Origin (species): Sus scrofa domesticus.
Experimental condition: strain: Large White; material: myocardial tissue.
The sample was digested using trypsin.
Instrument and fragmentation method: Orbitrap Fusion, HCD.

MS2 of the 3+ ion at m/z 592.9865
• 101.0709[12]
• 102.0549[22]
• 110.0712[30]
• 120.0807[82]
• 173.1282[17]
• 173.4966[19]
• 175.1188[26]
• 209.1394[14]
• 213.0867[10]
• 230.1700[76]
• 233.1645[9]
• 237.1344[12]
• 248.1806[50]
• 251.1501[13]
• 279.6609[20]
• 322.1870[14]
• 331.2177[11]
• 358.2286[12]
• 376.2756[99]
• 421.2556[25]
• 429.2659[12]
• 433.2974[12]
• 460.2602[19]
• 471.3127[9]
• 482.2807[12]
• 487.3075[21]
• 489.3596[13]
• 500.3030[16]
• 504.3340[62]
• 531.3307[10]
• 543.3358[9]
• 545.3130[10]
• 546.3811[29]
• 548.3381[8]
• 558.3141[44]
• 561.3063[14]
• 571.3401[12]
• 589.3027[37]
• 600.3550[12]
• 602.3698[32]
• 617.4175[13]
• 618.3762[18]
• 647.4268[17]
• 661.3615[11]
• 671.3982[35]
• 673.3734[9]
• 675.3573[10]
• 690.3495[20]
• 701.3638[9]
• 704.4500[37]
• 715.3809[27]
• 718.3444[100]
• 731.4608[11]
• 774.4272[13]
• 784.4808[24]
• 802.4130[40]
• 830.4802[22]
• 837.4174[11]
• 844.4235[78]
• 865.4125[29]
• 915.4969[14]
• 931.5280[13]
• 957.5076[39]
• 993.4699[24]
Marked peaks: 101.0709 immonium Q; 102.0549 immonium E; 110.0712 immonium H; 120.0807 immonium F; 175.1188 y1; 230.1700 cleaved tag; 279.6609 y4 2+; 322.1870 y2; 331.2177 b1; 421.2556 y3; 460.2602 b2; 558.3141 y4; 561.3063 a3; 589.3027 b3; 671.3982 y5; 690.3495 a4; 718.3444 b4; 784.4808 y6; 837.4174 a5; 865.4125 b5; 993.4699 b6
Matches:
1) (tmt)-TEEEFQLLHVFR 0.99
Elemental formula: C79[13C]4H126N19[15N]O23
Share of listed intensity explained: 42%
Bond coverage: 11 of 11
Precursor neutral mass: 1775.938 Da
Order not shown by the fragments: none